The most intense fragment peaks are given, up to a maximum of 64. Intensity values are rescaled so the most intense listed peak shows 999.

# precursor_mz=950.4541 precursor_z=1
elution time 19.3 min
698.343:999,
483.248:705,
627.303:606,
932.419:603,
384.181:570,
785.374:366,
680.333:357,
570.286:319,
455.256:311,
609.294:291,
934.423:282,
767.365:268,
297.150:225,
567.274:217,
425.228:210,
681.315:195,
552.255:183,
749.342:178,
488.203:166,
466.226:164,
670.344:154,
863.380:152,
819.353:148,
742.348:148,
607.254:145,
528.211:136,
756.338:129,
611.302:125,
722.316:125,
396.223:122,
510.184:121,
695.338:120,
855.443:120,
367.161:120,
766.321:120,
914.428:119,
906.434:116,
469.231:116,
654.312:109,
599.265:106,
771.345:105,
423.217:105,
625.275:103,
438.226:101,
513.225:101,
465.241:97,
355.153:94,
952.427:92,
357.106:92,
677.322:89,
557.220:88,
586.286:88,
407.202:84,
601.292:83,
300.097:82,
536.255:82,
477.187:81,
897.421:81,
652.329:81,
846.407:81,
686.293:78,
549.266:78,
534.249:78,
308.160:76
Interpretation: SPAQVSGASF (near certain, 99%)
Modified residues: none | Intensity explained: 55% | Protein's organism: Homo sapiens | Precursor neutral mass: 949.447 Da
Peak labels:
297.150,int PAQ
384.181,b4
396.223,int PAQV
455.256,a5
465.241,b5-H2O
466.226,b5-NH3
483.248,b5
549.266,y6-H2O
567.274,y6
570.286,b6
609.294,b7-H2O
627.303,b7
670.344,a8
677.322,y7-H2O
680.333,b8-H2O
681.315,b8-NH3
695.338,y7
698.343,b8
749.342,y8-NH3
767.365,b9-H2O
785.374,b9
846.407,y9-NH3

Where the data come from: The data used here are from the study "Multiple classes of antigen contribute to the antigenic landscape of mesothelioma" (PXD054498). The sample was taken from Homo sapiens. Sample conditions: material: pleural effusion cells; clinical group: epithelioid malignant pleural mesothelioma; extract: HLA class I peptides (W6/32 immunoprecipitation). The peptides were analyzed without enzymatic digestion. Acquisition was done on Bruker Daltonics timsTOF series.